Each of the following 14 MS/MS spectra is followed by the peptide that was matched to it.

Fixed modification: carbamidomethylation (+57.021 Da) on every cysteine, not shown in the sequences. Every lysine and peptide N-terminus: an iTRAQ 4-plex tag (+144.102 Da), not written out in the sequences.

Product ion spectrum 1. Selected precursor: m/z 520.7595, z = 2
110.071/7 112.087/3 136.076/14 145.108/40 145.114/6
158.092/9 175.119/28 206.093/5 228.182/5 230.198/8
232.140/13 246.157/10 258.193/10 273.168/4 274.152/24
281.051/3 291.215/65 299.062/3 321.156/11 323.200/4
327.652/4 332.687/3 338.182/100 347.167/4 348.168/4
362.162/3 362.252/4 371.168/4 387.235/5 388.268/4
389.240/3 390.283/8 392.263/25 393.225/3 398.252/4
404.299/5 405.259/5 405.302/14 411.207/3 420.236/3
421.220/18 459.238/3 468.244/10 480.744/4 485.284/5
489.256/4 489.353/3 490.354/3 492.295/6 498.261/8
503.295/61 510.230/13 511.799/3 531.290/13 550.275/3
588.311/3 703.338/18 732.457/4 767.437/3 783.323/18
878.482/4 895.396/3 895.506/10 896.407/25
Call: IGTDGDYR - very strong
Calculated mass: 1039.5056 Da
Neutral mass: 1039.504 Da
Labelled peaks: 112.087 = imm R-NH3, 136.076 = imm Y, 145.108 = cleaved tag, 158.092 = y1-NH3, 175.119 = y1, 230.198 = a1, 258.193 = b1, 321.156 = y2-NH3, 338.182 = y2, 388.268 = a3, 398.252 = b3-H2O, 503.295 = a4, 510.230 = y4, 531.290 = b4, 588.311 = b5, 703.338 = b6, 783.323 = y7

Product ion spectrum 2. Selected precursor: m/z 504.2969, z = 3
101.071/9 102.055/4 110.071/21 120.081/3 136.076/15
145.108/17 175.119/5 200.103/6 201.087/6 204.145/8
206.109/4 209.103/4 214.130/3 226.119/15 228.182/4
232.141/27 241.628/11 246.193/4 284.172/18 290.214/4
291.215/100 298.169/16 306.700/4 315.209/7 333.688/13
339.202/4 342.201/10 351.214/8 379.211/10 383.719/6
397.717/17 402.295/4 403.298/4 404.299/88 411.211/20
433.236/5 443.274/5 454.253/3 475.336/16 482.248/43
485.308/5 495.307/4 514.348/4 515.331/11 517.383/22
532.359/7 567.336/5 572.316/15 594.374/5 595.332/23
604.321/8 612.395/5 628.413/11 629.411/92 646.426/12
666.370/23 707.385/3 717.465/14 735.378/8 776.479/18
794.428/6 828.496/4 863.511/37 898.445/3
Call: EHALAQAELLK - very strong
Calculated mass: 1509.8759 Da
Neutral mass: 1509.869 Da
Labelled peaks: 101.071 = imm Q, 102.055 = imm E, 110.071 = imm H, 145.108 = cleaved tag, 200.103 = internal AQ, 201.087 = internal AE, 206.109 = b2^2+, 209.103 = internal HA, 241.628 = b3^2+, 291.215 = y1, 298.169 = b4^2+, 333.688 = b5^2+, 397.717 = b6^2+, 404.299 = y2, 411.211 = b2, 433.236 = b7^2+, 454.253 = a3, 482.248 = b3, 517.383 = y3, 567.336 = a4, 595.332 = b4, 628.413 = y4-H2O, 646.426 = y4, 666.370 = b5, 717.465 = y5, 794.428 = b6, 828.496 = y6-NH3

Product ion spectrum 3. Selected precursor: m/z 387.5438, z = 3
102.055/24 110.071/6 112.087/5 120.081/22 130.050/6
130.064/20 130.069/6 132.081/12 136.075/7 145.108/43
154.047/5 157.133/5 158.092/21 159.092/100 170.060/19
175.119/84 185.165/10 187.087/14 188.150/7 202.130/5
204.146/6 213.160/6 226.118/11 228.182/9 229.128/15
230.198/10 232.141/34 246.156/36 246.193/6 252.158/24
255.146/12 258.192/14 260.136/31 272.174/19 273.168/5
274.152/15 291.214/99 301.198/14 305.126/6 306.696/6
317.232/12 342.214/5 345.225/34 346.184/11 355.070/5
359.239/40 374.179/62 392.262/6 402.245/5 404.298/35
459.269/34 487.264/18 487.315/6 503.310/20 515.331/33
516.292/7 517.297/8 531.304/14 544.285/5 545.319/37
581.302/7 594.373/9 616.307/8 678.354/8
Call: DNLEWLAR - very strong
Calculated mass: 1159.6108 Da
Neutral mass: 1159.610 Da
Labelled peaks: 102.055 = imm E, 112.087 = imm R-NH3, 145.108 = cleaved tag, 158.092 = y1-NH3, 159.092 = imm W, 175.119 = y1, 229.128 = y2-NH3, 232.141 = a1, 246.156 = y2, 260.136 = b1, 342.214 = y3-NH3, 346.184 = a2, 359.239 = y3, 374.179 = b2, 459.269 = a3, 487.264 = b3, 545.319 = y4, 616.307 = b4

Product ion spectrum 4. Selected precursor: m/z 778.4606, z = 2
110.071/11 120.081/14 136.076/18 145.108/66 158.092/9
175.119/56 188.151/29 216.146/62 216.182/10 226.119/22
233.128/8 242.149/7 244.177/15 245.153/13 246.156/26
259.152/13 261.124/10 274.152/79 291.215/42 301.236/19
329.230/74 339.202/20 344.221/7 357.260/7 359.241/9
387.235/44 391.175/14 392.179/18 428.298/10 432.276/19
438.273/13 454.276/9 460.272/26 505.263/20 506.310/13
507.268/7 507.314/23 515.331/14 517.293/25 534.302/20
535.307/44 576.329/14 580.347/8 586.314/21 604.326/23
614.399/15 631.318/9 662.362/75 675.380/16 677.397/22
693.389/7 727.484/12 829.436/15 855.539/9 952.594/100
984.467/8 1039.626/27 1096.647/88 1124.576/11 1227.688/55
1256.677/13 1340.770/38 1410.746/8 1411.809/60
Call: ALMGSPQLVAAVVR - very strong
Calculated mass: 1554.9038 Da
Neutral mass: 1554.907 Da
Labelled peaks: 145.108 = cleaved tag, 158.092 = y1-NH3, 175.119 = y1, 188.151 = a1, 216.146 = b1, 226.119 = internal PQ, 242.149 = internal QL, 301.236 = a2, 329.230 = b2, 339.202 = internal PQL, 432.276 = a3, 438.273 = internal PQLV, 460.272 = b3, 515.331 = y5, 517.293 = b4, 576.329 = a5, 580.347 = internal PQLVAA, 586.314 = b5-H2O, 604.326 = b5, 614.399 = y6, 727.484 = y7, 829.436 = b7, 855.539 = y8, 952.594 = y9, 1039.626 = y10, 1096.647 = y11, 1227.688 = y12, 1340.770 = y13

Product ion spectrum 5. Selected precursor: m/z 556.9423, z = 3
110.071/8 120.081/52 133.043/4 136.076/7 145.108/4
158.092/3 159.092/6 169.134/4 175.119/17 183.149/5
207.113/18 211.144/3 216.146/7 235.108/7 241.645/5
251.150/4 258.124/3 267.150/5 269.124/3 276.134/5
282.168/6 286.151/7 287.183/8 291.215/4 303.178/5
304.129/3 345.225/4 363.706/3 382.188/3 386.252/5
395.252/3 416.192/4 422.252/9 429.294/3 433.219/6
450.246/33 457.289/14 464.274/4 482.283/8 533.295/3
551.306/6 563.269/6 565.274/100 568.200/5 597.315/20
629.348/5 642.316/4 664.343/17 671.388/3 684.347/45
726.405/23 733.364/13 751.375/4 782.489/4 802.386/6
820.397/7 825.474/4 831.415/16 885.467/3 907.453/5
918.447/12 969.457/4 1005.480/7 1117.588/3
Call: AAYDVSSFSFFQR - very strong
Calculated mass: 1667.8066 Da
Neutral mass: 1667.805 Da
Labelled peaks: 120.081 = imm F, 136.076 = imm Y, 145.108 = cleaved tag, 158.092 = y1-NH3, 175.119 = y1, 207.113 = internal AY-CO, 216.146 = b1, 235.108 = internal AY, 276.134 = internal FQ, 286.151 = y2-NH3, 287.183 = b2, 303.178 = y2, 422.252 = a3, 433.219 = y3-NH3, 450.246 = b3, 565.274 = b4, 597.315 = y4, 664.343 = b5, 684.347 = y5, 733.364 = b6-H2O, 751.375 = b6, 820.397 = b7-H2O, 831.415 = y6, 918.447 = y7, 1005.480 = y8

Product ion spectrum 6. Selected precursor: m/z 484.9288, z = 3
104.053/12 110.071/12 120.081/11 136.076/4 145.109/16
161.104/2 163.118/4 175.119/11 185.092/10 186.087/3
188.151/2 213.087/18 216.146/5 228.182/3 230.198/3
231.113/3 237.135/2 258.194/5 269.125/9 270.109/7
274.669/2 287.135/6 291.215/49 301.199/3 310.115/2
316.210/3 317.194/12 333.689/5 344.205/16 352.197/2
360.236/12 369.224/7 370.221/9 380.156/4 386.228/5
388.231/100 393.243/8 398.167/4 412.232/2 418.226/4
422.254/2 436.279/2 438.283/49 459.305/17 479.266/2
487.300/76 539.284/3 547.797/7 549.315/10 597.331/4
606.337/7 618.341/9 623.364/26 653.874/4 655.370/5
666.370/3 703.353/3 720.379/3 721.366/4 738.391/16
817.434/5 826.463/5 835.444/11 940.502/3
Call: ATAVMPDGQFK - very strong
Calculated mass: 1451.7686 Da
Neutral mass: 1451.765 Da
Labelled peaks: 104.053 = imm M, 120.081 = imm F, 145.109 = cleaved tag, 185.092 = internal PD-CO, 186.087 = internal GQ, 188.151 = a1, 213.087 = internal PD, 216.146 = b1, 270.109 = internal PDG, 291.215 = y1, 317.194 = b2, 360.236 = a3, 370.221 = b3-H2O, 388.231 = b3, 398.167 = internal PDGQ, 418.226 = y6^2+, 438.283 = y2, 459.305 = a4, 487.300 = b4, 549.315 = y3-NH3, 606.337 = y4-NH3, 618.341 = b5, 623.364 = y4, 720.379 = y5-H2O, 721.366 = y5-NH3, 738.391 = y5, 817.434 = y6-H2O, 835.444 = y6

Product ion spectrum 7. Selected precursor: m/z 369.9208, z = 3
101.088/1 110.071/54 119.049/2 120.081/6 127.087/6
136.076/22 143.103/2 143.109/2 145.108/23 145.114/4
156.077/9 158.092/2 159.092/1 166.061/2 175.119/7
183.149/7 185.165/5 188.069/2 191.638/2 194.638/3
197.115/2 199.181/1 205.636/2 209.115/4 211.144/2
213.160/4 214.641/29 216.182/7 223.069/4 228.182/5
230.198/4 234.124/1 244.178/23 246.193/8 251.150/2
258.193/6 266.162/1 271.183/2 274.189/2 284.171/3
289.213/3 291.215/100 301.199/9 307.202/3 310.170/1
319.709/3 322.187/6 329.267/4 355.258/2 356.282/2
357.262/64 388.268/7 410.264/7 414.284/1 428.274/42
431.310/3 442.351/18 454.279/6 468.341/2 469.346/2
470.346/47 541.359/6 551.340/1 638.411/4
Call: VLLPLHK - very strong
Calculated mass: 1106.7419 Da
Neutral mass: 1106.741 Da
Labelled peaks: 110.071 = imm H, 145.108 = cleaved tag, 183.149 = internal LP-CO, 211.144 = internal LP, 214.641 = y2^2+, 216.182 = a1, 244.178 = b1, 251.150 = internal LH, 271.183 = y3^2+, 274.189 = y1-NH3, 291.215 = y1, 319.709 = y4^2+, 329.267 = a2, 357.262 = b2, 410.264 = y2-H2O, 428.274 = y2, 442.351 = a3, 470.346 = b3, 541.359 = y3, 638.411 = y4

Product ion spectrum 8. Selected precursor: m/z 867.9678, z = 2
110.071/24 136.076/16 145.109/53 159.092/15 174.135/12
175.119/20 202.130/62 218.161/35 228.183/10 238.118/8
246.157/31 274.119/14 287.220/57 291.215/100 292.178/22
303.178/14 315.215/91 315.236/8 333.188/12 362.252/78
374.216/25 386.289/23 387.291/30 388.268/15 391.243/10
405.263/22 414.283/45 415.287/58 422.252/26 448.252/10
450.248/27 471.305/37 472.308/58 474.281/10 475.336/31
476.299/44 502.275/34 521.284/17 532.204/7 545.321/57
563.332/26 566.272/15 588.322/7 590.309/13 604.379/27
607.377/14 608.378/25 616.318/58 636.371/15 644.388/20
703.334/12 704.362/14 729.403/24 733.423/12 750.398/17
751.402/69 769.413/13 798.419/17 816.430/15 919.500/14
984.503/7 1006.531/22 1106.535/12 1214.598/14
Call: TQQNLSWEEIAK - very strong
Calculated mass: 1733.9192 Da
Neutral mass: 1733.921 Da
Labelled peaks: 145.109 = cleaved tag, 159.092 = imm W, 218.161 = a1, 246.157 = b1, 291.215 = y1, 362.252 = y2, 374.216 = b2, 474.281 = a3, 475.336 = y3, 502.275 = b3, 532.204 = internal SWEE, 588.322 = a4, 604.379 = y4, 616.318 = b4, 729.403 = b5, 733.423 = y5, 798.419 = b6-H2O, 816.430 = b6, 919.500 = y6, 984.503 = b7-H2O, 1006.531 = y7

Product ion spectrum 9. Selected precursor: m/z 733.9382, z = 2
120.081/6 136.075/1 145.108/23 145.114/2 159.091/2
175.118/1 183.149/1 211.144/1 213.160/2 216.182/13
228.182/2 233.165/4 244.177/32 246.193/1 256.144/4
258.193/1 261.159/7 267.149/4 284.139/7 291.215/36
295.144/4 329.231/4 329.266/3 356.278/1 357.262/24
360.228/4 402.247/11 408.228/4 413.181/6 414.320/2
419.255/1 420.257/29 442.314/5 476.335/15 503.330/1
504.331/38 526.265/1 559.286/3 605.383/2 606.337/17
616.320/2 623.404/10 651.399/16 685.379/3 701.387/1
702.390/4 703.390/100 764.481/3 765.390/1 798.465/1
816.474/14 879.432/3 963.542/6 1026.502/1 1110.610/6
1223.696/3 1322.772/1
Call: VIFFLPWEK - very strong
Calculated mass: 1465.8577 Da
Neutral mass: 1465.862 Da
Labelled peaks: 120.081 = imm F, 145.108 = cleaved tag, 159.091 = imm W, 183.149 = internal LP-CO, 211.144 = internal LP, 216.182 = a1, 233.165 = internal IF-CO, 244.177 = b1, 256.144 = internal PW-CO, 261.159 = internal IF, 267.149 = internal FF-CO, 284.139 = internal PW, 291.215 = y1, 295.144 = internal FF, 329.266 = a2, 357.262 = b2, 402.247 = y2-H2O, 408.228 = internal IFF, 413.181 = internal PWE, 420.257 = y2, 476.335 = a3, 504.331 = b3, 526.265 = internal LPWE, 606.337 = y3, 623.404 = a4, 651.399 = b4, 685.379 = y4-H2O, 703.390 = y4, 764.481 = b5, 798.465 = y5-H2O, 816.474 = y5, 963.542 = y6, 1110.610 = y7, 1223.696 = y8

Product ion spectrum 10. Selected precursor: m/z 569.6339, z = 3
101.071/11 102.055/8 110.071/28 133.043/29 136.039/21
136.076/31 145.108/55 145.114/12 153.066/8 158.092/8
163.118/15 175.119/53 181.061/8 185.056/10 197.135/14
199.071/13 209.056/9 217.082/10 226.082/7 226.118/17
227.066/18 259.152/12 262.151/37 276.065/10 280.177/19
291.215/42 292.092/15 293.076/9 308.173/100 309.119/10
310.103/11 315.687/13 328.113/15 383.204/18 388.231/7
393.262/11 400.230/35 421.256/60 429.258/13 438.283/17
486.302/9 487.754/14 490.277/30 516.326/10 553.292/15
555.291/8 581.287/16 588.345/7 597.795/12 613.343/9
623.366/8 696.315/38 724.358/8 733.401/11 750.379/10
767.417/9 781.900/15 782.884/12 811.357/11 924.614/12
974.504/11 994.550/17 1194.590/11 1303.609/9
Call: LTRDETNYGIPQR - strong
Calculated mass: 1705.8869 Da
Neutral mass: 1705.880 Da
Labelled peaks: 101.071 = imm Q, 102.055 = imm E, 136.076 = imm Y, 145.108 = cleaved tag, 158.092 = y1-NH3, 175.119 = y1, 315.687 = b4^2+, 383.204 = y3-NH3, 400.230 = y3, 487.754 = b7^2+, 597.795 = b9^2+, 613.343 = b4-NH3, 733.401 = y6, 974.504 = b7, 1194.590 = b9

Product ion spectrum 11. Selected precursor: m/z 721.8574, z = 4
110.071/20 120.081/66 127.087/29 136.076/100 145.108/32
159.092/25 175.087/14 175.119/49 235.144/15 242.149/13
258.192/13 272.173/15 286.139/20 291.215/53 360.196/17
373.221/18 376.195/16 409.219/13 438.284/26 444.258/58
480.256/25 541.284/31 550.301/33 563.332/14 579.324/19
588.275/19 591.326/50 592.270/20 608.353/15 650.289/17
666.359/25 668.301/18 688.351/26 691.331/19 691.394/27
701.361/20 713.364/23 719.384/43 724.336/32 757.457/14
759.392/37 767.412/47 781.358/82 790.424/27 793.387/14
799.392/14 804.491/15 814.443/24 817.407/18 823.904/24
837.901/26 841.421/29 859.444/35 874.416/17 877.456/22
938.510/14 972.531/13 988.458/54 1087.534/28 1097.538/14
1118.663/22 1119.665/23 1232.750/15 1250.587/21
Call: ADQELLMYSHDNIICGITSVAFSR - very strong
Calculated mass: 2883.4017 Da
Neutral mass: 2883.400 Da
Labelled peaks: 110.071 = imm H, 120.081 = imm F, 136.076 = imm Y, 145.108 = cleaved tag, 175.119 = y1, 409.219 = y3, 480.256 = y4, 579.324 = y5, 588.275 = b4, 666.359 = y6, 701.361 = b5, 719.384 = y13^2+, 724.336 = b11^2+, 767.412 = y7, 781.358 = b12^2+, 814.443 = b6, 837.901 = b13^2+, 1097.538 = y10

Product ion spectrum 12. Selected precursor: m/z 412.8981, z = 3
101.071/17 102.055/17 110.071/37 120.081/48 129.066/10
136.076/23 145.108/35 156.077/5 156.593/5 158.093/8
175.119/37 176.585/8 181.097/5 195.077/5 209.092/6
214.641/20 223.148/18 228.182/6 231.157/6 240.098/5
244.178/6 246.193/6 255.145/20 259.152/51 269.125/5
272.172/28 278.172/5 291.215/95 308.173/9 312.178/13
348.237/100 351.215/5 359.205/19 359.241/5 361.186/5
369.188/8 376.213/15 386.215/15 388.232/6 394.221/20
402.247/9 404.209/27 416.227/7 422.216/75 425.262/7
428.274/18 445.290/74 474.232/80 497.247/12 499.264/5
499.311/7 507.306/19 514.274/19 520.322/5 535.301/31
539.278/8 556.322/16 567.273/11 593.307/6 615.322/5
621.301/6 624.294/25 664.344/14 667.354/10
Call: NYLEQPGK - very strong
Calculated mass: 1235.6754 Da
Neutral mass: 1235.672 Da
Labelled peaks: 101.071 = imm Q, 102.055 = imm E, 136.076 = imm Y, 145.108 = cleaved tag, 223.148 = y3^2+, 231.157 = a1, 259.152 = b1, 291.215 = y1, 348.237 = y2, 394.221 = a2, 404.209 = b2-H2O, 422.216 = b2, 445.290 = y3, 507.306 = a3, 535.301 = b3, 556.322 = y4-NH3, 664.344 = b4

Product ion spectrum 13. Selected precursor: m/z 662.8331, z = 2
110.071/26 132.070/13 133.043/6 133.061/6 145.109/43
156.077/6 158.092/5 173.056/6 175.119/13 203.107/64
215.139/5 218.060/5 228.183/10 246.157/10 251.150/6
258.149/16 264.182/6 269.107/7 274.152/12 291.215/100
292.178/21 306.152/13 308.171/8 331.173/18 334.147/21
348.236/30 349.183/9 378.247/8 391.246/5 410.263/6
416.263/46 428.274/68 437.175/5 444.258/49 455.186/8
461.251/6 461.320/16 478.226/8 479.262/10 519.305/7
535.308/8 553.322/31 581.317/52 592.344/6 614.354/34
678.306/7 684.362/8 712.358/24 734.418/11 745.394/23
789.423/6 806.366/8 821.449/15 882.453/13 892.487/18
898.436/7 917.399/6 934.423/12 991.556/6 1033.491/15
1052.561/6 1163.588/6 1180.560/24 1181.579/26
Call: FVQQAEESSR - strong
Calculated mass: 1323.6541 Da
Neutral mass: 1323.652 Da
Labelled peaks: 145.109 = cleaved tag, 158.092 = y1-NH3, 175.119 = y1, 264.182 = a1, 292.178 = b1, 331.173 = y3-H2O, 349.183 = y3, 391.246 = b2, 478.226 = y4, 519.305 = b3, 678.306 = y6, 806.366 = y7, 917.399 = y8-NH3, 934.423 = y8, 1033.491 = y9

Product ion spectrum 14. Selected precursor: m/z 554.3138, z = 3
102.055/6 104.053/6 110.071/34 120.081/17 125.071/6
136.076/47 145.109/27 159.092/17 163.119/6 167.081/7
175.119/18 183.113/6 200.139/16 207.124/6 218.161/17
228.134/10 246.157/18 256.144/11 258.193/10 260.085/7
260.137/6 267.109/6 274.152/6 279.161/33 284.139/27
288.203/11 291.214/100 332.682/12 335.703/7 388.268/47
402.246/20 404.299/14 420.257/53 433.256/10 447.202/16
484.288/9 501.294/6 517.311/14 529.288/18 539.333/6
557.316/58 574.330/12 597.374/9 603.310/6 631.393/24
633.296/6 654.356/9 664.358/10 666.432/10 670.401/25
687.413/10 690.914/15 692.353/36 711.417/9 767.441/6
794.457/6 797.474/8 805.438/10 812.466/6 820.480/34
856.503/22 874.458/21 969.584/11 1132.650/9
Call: TPWYISVIHEK - very strong
Calculated mass: 1659.9228 Da
Neutral mass: 1659.920 Da
Labelled peaks: 102.055 = imm E, 110.071 = imm H, 136.076 = imm Y, 145.109 = cleaved tag, 159.092 = imm W, 218.161 = a1, 246.157 = b1, 256.144 = internal PW-CO, 267.109 = internal HE, 279.161 = y3^2+, 284.139 = internal PW, 291.214 = y1, 335.703 = y4^2+, 402.246 = y2-H2O, 420.257 = y2, 447.202 = internal PWY, 501.294 = a3, 529.288 = b3, 557.316 = y3, 664.358 = a4, 670.401 = y4, 692.353 = b4, 805.438 = b5, 856.503 = y6, 874.458 = b6-H2O, 969.584 = y7, 1132.650 = y8

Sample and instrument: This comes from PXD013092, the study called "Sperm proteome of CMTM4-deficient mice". Source species: Mus musculus. Sample details: material: sperm; itraq mix: Cmtm4 knockout and wild type. The enzyme used for digestion was trypsin. Measurements were performed with Q Exactive as the instrument.